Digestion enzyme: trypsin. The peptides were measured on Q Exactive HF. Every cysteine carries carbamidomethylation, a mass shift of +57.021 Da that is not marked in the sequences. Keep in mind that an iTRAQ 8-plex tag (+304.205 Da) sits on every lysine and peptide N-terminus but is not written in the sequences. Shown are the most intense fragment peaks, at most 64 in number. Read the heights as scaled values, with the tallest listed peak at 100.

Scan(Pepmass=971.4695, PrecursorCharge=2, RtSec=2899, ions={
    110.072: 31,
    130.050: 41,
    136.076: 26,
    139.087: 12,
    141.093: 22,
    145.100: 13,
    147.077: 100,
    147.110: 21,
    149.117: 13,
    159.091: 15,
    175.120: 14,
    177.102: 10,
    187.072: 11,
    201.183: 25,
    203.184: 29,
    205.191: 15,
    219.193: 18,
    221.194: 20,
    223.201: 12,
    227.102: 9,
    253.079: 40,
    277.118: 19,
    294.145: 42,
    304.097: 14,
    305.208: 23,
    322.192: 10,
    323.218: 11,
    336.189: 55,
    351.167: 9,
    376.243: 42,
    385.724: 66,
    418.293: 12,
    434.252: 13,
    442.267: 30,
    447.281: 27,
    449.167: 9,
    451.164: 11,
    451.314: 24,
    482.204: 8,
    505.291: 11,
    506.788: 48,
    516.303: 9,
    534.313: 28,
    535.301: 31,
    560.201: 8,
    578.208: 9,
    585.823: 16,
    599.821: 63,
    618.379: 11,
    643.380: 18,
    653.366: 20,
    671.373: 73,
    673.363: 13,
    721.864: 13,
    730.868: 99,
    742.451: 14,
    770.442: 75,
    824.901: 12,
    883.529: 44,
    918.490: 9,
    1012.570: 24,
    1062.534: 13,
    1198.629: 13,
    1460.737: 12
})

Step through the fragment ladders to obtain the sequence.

The precursor ion at m/z 971.4695 carries charge 2+, so its neutral mass is 1940.924 Da.

The y series goes from the C-terminus, and its starting value is water plus a proton (19.018):
y1 147.077: +128.059 = Q
y2 294.145: +147.068 = F
y3 351.167: +57.022 = G
y4 482.204: +131.037 = M
Whole peptide (MH+) minus the last y ion: 1459.73 = a gap that this step does not resolve

Here is the b series, read from the N-terminus and starting from a proton (1.007):
b1 376.243: +375.236 = A with the terminal +304.21
b2 447.281: +71.038 = A
b3 534.313: +87.032 = S
b4 671.373: +137.060 = H
b5 770.442: +99.069 = V
b6 883.529: +113.087 = L/I
b7 1012.570: +129.041 = E
b9 1198.629: +186.059 = a mass that would fit A + D, or E + G
b11 1460.737: +262.108 = a mass that would fit D + F

The steps fix AASHVLE[gap 186.059][gap 262.108]MGFQ, where a mass stands for residues that they leave open. L stands for leucine or isoleucine, which have the same mass.

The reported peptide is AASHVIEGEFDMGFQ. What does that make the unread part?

186.059: GE, 186.064 by calculation
262.108: FD, 262.095 by calculation
The peptide's calculated mass is 1940.925 Da.

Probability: 0.99
Peak assignments: y1 (147.077); b11^2 (730.868); b5 (770.442); b4 (671.373); b9^2 (599.821); b7^2 (506.788); b6 (883.529); y2 (294.145); b1 (376.243); y1-NH3 (130.050); b8^2 (535.301); imm H (110.072); b3 (534.313); b2 (447.281); b7 (1012.570); b4-H2O (653.366); y2-NH3 (277.118); a4 (643.380); int DMG (304.097); a5 (742.451); b10^2 (673.363); b9 (1198.629); b11-H2O^2 (721.864); b13^2 (824.901); b11 (1460.737); int FDMG (451.164); int EG (187.072); int GEFD (449.167); y3 (351.167); b3-H2O (516.303); y4 (482.204)